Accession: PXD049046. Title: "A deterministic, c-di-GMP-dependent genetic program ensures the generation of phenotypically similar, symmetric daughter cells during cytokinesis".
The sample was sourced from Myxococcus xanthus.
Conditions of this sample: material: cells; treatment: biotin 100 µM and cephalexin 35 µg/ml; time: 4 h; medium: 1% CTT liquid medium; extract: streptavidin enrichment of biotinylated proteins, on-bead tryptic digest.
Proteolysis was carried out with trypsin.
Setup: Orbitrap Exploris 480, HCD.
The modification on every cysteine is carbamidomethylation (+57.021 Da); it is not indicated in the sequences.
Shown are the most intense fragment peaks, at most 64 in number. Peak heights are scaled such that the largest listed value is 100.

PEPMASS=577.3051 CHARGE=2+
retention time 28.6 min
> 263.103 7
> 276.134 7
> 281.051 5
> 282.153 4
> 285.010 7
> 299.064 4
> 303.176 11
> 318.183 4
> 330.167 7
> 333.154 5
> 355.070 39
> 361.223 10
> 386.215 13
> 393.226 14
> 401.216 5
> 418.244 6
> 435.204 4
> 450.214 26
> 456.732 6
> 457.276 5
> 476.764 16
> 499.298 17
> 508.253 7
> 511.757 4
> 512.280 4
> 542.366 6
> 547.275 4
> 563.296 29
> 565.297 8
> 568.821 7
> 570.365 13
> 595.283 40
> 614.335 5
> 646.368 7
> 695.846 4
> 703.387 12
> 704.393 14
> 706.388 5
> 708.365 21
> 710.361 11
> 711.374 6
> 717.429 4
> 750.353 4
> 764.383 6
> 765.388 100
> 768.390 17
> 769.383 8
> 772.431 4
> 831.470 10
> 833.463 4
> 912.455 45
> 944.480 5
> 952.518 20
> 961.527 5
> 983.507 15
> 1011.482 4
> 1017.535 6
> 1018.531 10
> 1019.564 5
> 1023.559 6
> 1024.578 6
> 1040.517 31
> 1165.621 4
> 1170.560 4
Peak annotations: int. GAF = 276.134; int. FGL = 318.183; int. GAFG = 333.154; y3 = 393.226; y8²⁺ = 456.732; y4 = 508.253; y10-H2O²⁺ = 511.757; y5 = 595.283; y6 = 708.365; y7 = 765.388; y8 = 912.455; y9 = 983.507; y10 = 1040.517
Peptide: LGAFGLSDAFR
Confidence: secure, 99%
Lower-ranked matches: none
Share of listed intensity explained: 40% | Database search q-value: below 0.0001 | Observed mass: 1152.596 Da
Another precursor seems to contribute: KLGTGLFGGEGFIM(ox)QR, 3+, precursor 576.30. Ions: y2 = 303.176; y3 = 450.214; b5 = 457.276; y4 = 563.296; b6 = 570.365; y5 = 710.361; b7 = 717.429; b9 = 831.470; b11 = 1017.535